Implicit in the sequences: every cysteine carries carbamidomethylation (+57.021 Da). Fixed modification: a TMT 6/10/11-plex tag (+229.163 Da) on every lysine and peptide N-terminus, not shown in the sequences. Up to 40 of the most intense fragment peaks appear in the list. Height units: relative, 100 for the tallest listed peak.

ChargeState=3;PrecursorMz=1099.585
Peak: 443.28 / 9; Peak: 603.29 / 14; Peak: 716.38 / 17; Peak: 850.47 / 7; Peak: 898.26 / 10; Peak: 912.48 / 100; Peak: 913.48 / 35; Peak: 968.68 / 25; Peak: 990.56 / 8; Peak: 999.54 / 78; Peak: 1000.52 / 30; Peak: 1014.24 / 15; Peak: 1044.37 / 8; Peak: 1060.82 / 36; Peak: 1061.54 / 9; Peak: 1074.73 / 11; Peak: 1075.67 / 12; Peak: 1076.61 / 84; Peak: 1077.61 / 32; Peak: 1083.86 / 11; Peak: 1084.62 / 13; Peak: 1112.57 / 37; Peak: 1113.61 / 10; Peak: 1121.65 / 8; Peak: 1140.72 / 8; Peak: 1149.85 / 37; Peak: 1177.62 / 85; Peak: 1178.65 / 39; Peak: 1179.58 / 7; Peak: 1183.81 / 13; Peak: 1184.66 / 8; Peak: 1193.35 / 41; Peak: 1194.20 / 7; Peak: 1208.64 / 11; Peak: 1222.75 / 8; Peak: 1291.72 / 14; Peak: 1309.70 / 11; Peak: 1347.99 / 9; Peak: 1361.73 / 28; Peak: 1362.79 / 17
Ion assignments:
| m/z | ion |
|---|---|
| 443.28 | y4 |
| 603.29 | y5 |
| 716.38 | y6 |
| 912.48 | y8 |
| 999.54 | y9 |
| 1112.57 | y10 |
| 968.68 | y19^2 |
| 1060.82 | y21^2 |
| 1076.61 | b7 |
| 1177.62 | b8 |
| 1361.73 | b10 |
| 1014.24 | b17^2 |
| 1149.85 | b20^2 |
| 1193.35 | b21^2 |
| 1347.99 | b24^2 |
| 1208.64 | y24-H2O^2 |
| 898.26 | b15-H2O^2 |
| 1140.72 | b20-H2O^2 |
| 913.48 | y8 isotope |
| 1000.52 | y9 isotope |
| 1077.61 | b7 isotope |
| 1113.61 | y10 isotope |
| 1178.65 | b8 isotope |
| 1362.79 | b10 isotope |
Top hit: LLDEYNVTPSPPGTVLTSALSPVICGPNR, probability 0.90
Formula: C143[13C]4H239N36[15N]O46S
Theoretical neutral mass: 3295.7325 Da
Explained intensity: 84%
Bonds covered: 10 of 28
Precursor neutral mass: 3295.733 Da
Order taken from the database: L1-V7, P9-S10, P11-T17, S18-A19, P22-V23, G26-R29

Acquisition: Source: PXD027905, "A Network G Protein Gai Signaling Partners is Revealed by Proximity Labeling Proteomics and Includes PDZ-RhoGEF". The sample derives from Homo sapiens. The study used BioID2 proximity labeling in intact cells to find proteins that selectively interact with the GTP-bound (active) form of Gαi1. Biotinylated proteins from cells expressing BioID2-tagged Gαi1 constructs, including a constitutively active mutant, were compared by TMT 10-plex quantitative proteomics. All conditions are multiplexed in one pooled, fractionated sample. Proteolysis was carried out with trypsin. Instrument used: Orbitrap Fusion. Fragmentation used: CID. Fragments were measured at unit resolution, so match them within 0.5 m/z.